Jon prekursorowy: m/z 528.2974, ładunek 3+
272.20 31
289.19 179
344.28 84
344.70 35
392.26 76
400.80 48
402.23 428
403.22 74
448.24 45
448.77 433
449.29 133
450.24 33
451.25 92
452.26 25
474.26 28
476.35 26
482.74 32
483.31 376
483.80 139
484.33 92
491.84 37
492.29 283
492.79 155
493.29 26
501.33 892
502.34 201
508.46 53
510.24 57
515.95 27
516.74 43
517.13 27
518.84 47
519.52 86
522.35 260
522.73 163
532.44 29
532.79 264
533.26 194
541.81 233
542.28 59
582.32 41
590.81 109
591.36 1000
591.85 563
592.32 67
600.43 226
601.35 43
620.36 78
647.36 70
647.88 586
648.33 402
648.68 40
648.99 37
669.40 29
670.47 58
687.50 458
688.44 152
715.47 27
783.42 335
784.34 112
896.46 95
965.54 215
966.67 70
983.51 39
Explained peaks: y2 +NR (289.19) | y3 +L (402.23) | y4 +V (501.33) | y5 +V (600.43) | y6 +S (687.50) | y6++ (344.28) | y7++ +L (400.80) | b3 +(tmtpro)-AED (620.36) | b4 +Y (783.42) | b5 +L (896.46) | b5++ (448.77) | b6 +S (983.51) | b6++ (492.29) | b7++ +V (541.81) | b8++ +V (591.36) | b9++ +L (647.88) | y2-NH3 (272.20) | y6-H2O (669.40) | y6-NH3 (670.47) | b6-H2O (965.54) | b7-H2O++ (532.79) | y4-H2O or b6-H2O++ (483.31) | precursor-H2O+++ (522.35) | y3 iso1 (403.22) | y4 iso1 (502.34) | y5 iso1 (601.35) | y6 iso1 (688.44) | b4 iso1 (784.34) | b6-H2O iso1 (966.67)
Matches:
- (tmtpro)-AEDYLSVVLNR	firm
Modified residues: a TMTpro tag on the N-terminus
Theoretical neutral mass: 1581.8687 Da
Cleavages seen: 7 of 10
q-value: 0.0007
Measured neutral mass: 1581.870 Da
Termini: one end was not made by the enzyme
Order not shown by the fragments: A1-D3, N10-R11

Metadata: Sample origin: Macaca mulatta. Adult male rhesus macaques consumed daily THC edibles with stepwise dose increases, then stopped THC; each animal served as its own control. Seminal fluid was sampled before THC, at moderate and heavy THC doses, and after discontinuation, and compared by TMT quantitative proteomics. Proteolytic enzyme: trypsin. Spectra from Orbitrap Fusion. MS2 resolution: low (0.5 m/z tolerance).